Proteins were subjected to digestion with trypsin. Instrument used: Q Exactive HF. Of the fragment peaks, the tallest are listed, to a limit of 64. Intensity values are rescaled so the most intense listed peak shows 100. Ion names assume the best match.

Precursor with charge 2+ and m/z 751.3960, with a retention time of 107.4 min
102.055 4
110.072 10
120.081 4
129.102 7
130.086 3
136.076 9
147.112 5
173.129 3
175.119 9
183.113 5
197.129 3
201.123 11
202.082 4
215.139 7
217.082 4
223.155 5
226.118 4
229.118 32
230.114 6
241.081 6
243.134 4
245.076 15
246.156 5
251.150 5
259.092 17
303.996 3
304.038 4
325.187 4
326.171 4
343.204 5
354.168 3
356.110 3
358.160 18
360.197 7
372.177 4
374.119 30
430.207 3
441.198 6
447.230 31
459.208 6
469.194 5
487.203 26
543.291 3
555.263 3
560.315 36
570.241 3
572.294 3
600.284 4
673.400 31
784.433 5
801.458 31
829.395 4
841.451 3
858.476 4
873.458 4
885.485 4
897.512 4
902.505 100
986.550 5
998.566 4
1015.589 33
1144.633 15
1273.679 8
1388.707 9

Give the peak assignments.
175.119  y1
246.156  y2
360.197  y3
447.230  y4
560.315  y5
673.400  y6
801.458  y7
902.505  y8
1015.589  y9
1144.633  y10
1273.679  y11
1388.707  y12
229.118  b2
358.160  b3
487.203  b4
600.284  b5
829.395  b7
430.207  y4-17
543.291  y5-17
784.433  y7-17
885.485  y8-17
998.566  y9-17
469.194  b4-18
201.123  a2
459.208  a4
572.294  a5
197.129  IT-18 internal
202.082  SN internal
215.139  IT internal
217.082  DE-28 internal
230.114  TQ internal
241.081  EE-18 internal
243.134  EI internal
245.076  DE internal
259.092  EE internal
354.168  EEI-18 internal
356.110  DEE-18 internal
372.177  EEI internal
374.119  DEE internal
102.055  imm. E

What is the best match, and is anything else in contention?
IDEEITQILSNAR
Estimated confidence: 99%
Other candidates: none

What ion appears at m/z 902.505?
m/z 902.505 represents y8, namely the last 8 residues (TQILSNAR), charge 1+.

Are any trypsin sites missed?
Missed cleavages: none.